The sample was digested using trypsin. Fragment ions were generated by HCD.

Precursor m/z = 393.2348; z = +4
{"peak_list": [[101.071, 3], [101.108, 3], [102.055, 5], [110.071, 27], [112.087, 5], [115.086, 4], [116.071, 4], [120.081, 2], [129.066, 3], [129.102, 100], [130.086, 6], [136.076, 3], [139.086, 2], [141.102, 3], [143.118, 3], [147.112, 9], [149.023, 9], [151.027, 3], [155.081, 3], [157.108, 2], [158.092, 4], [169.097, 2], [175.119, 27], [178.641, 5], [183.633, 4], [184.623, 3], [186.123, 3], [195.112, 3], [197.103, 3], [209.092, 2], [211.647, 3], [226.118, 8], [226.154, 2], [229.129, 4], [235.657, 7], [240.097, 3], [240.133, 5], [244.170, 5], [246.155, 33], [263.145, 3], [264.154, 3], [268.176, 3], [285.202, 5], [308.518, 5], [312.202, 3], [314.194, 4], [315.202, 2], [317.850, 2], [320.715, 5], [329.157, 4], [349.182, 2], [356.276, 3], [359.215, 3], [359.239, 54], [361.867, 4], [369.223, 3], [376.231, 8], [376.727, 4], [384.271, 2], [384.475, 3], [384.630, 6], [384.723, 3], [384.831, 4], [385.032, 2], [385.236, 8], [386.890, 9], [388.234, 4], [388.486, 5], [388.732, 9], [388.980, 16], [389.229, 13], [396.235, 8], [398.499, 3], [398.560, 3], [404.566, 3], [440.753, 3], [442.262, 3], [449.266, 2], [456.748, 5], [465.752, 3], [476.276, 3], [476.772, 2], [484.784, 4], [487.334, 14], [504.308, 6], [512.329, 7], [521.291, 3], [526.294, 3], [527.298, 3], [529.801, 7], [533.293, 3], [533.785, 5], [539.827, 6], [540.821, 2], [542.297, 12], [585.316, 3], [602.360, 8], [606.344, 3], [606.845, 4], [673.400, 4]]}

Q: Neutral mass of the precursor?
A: From (m/z − 1.00728) × 4 we get 1568.910 Da.

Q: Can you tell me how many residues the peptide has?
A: 13 residues long.

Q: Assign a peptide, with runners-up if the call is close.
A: RKVQKEQADKLAR - 0.99

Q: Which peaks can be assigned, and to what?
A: 101.07: immonium Q, 101.11: immonium K, 102.06: immonium E, 112.09: immonium R-NH3, 157.11: y1-H2O, 158.09: y1-NH3, 175.12: y1, 183.63: b3-H2O²⁺, 229.13: y2-NH3, 235.66: y4-NH3²⁺, 244.17: y4²⁺, 246.16: y2, 268.18: b2-NH3, 285.20: b2, 312.20: b5-NH3²⁺, 320.72: b5²⁺, 356.28: a3, 359.24: y3, 361.87: b9³⁺, 376.23: b6-H2O²⁺, 376.73: b6-NH3²⁺, 384.27: b3, 385.24: b6²⁺, 388.73: parent-H2O⁴⁺, 388.98: parent-NH3⁴⁺, 389.23: parent-NH3⁴⁺ 13C, 404.57: b10³⁺, 440.75: b7-NH3²⁺, 442.26: b11³⁺, 449.27: b7²⁺, 456.75: y8-H2O²⁺, 465.75: y8²⁺, 476.28: b8-NH3²⁺, 484.78: b8²⁺, 487.33: y4, 512.33: b4, 521.29: y9-NH3²⁺, 529.80: y9²⁺, 533.29: b9-H2O²⁺, 533.79: b9-NH3²⁺, 542.30: b9²⁺, 585.32: y10-NH3²⁺, 602.36: y5, 606.34: b10²⁺, 606.85: b10²⁺ 13C, 673.40: y6

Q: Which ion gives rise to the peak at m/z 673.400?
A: m/z 673.400 represents y6, namely the last 6 residues (ADKLAR), charge 1+.

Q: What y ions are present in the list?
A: y1, y2, y3, y4, y5, y6, y8 and y9.

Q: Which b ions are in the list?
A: b2, b3, b4, b5, b6, b7, b8, b9, b10 and b11.